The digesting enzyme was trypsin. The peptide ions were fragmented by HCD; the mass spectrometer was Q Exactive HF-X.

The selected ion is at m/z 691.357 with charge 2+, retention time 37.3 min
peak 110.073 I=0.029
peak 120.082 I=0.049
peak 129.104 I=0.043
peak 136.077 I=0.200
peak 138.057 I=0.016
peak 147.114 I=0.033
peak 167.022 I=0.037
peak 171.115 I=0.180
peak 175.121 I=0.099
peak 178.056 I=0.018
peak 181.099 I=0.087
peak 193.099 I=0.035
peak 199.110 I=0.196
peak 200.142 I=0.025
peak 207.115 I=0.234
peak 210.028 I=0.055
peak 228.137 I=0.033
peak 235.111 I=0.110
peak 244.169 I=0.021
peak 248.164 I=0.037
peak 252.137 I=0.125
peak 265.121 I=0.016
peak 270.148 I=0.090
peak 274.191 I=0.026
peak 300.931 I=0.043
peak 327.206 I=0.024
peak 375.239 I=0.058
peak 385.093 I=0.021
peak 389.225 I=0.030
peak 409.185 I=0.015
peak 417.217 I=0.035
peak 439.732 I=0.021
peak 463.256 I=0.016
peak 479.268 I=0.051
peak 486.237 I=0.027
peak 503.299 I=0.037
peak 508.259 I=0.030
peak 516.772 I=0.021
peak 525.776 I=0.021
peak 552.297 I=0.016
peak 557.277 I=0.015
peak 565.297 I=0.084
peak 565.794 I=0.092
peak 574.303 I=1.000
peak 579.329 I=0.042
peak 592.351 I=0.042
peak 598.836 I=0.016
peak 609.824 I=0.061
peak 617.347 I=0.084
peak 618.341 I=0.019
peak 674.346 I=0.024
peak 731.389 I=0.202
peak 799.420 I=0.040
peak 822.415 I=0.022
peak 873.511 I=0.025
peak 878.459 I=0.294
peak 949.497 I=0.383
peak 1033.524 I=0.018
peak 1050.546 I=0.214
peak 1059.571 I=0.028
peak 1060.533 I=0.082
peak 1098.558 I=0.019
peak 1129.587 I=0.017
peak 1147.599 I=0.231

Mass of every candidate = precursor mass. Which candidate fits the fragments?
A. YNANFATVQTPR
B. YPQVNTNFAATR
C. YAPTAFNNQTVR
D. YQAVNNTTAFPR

Choice C (YAPTAFNNQTVR). In terms of matched b and y ions, the counts are 3 for A, 2 for B, 15 for C and 2 for D.

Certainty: 99%
Identified fragments: 120.082 imm. F | 136.077 imm. Y | 171.115 internal PT-CO | 175.121 y1+ | 181.099 internal PT-H2O | 199.110 internal PT | 207.115 a2+ | 235.111 b2+ | 252.137 internal APT-H2O | 270.148 internal APT | 274.191 y2+ | 375.239 y3+ | 417.217 internal PTAF | 439.732 y7++ | 486.237 b5-H2O+ | 503.299 y4+ | 516.772 y9-H2O++ | 525.776 y9++ | 565.297 y10-H2O++ | 565.794 y10-NH3++ | 574.303 y10++ | 609.824 y11++ | 617.347 y5+ | 731.389 y6+ | 878.459 y7+ | 949.497 y8+ | 1033.524 y9-NH3+ | 1050.546 y9+ | 1129.587 y10-H2O+ | 1147.599 y10+